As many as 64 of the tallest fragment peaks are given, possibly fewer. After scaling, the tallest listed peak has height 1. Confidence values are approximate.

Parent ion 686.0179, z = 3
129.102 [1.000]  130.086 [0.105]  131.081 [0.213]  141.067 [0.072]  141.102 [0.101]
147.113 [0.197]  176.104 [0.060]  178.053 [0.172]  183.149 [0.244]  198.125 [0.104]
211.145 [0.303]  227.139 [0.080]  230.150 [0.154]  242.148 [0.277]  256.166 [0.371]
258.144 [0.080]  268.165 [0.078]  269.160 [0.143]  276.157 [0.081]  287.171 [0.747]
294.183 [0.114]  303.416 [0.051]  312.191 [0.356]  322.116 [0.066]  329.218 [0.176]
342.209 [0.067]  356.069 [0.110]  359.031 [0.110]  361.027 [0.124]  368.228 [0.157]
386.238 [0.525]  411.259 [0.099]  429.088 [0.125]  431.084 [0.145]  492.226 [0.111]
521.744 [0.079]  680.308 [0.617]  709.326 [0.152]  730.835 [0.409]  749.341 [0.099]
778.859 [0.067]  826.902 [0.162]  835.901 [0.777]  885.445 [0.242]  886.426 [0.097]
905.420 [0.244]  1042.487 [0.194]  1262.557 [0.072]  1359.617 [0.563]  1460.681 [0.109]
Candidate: (+57.02)-TKVPLTPGYHGVEQSEEK - 40%; or TK(+57.02)VPLTPGYHGVEQSEEK - 30%
Too few site-determining ions to place the modification firmly.
Observed mass: 2055.032 Da
Peaks accounted for (top candidate): y1-18 129.102, y1-17 130.086, a1 131.081, y1 147.113, int PL-28 183.149, int PL 211.145, b4(2+) 242.148, y2-18 258.144, b2-18 269.160, y2 276.157, b2 287.171, int PLT-18 294.183, int PLT 312.191, b3-18 368.228, b3 386.238, int VPLT 411.259, y4 492.226, y9(2+) 521.744, y12(2+) 680.308, y13(2+) 730.835, y6 749.341, y14-17(2+) 778.859, y15-18(2+) 826.902, y15(2+) 835.901, y16(2+) 885.445, y8 905.420, y9 1042.487, y11 1262.557, y12 1359.617, y13 1460.681

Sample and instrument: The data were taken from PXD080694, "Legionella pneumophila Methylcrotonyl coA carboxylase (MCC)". The study covers Legionella pneumophila subsp. pneumophila and Legionella pneumophila subsp. pneumophila str. Philadelphia 1. StrepXT affinity purification, SDS-PAGE, gel band excision, digestion, LC-MS/MS on Orbitrap Exploris 240. The sample: strain: Philadelphia 1 (ATCC 33152); extract: StrepXT affinity purification, SDS-PAGE gel band. The digest was prepared with trypsin. The data come from Orbitrap Exploris 240.